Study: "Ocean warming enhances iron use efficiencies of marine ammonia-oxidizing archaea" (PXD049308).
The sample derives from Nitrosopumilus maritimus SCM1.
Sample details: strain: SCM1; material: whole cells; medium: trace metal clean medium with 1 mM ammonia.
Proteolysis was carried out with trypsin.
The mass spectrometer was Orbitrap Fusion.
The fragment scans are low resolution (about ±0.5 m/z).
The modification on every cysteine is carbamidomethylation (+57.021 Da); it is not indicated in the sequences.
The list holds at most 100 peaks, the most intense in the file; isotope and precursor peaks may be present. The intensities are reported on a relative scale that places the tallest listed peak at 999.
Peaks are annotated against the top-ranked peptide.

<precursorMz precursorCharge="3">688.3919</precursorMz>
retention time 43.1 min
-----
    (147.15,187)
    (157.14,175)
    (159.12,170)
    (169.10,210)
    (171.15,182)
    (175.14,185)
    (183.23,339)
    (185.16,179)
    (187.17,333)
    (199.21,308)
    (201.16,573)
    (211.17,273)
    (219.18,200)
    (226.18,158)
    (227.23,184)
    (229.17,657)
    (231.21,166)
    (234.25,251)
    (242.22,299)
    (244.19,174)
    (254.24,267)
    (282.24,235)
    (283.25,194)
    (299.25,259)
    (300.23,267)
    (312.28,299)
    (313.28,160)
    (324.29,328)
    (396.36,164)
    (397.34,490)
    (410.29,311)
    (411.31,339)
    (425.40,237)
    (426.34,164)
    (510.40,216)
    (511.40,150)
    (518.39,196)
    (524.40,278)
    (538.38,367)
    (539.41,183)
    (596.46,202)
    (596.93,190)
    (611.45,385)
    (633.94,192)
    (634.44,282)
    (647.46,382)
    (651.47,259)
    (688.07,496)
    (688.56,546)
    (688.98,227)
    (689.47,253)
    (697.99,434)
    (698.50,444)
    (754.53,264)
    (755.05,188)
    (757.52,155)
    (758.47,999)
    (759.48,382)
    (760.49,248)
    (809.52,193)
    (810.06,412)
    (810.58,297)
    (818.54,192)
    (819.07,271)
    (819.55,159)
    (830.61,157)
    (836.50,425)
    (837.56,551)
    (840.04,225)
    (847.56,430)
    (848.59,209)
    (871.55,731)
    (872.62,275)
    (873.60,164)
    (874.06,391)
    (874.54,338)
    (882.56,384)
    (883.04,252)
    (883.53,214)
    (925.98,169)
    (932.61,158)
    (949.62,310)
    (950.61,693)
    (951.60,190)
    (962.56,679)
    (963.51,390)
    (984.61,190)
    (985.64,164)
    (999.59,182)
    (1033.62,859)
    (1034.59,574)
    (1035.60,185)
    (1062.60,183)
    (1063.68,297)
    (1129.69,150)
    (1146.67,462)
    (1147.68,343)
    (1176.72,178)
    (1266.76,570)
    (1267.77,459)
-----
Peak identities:
147.15  y1 +K
234.25  y2 +S
397.34  y3 +Y
199.21  y3²⁺
510.40  y4 +I
611.45  y5 +T
758.47  y6 +F
871.55  y7 +L
984.61  y8 +I
1266.76  y11 +PGQ
633.94  y11²⁺
697.99  y12²⁺ +K
754.53  y13²⁺ +I
818.54  y14²⁺ +Q
882.56  y15²⁺ +Q
187.17  b2 +EG
300.23  b3 +L
596.93  b11²⁺
169.10  b2-H2O
282.24  b3-H2O
410.29  b4-H2O
159.12  a2
759.48  y6 iso1
872.62  y7 iso1
1267.77  y11 iso1
Possible peptides:
#1 EGLQQIKPGQILFTIYSK - 99%
Modifications: none; Formula: C96H155N23O27; Error: +3.7 ppm; Matched intensity: 28%; Backbone bonds with an ion: 14 of 17; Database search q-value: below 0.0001; Source protein: Pyruvoyl-dependent arginine decarboxylase (pdaD, A9A5S1); Species: Nitrosopumilus maritimus; Precursor neutral mass: 2062.154 Da; Residues the ladder does not order: E1-G2, P8-Q10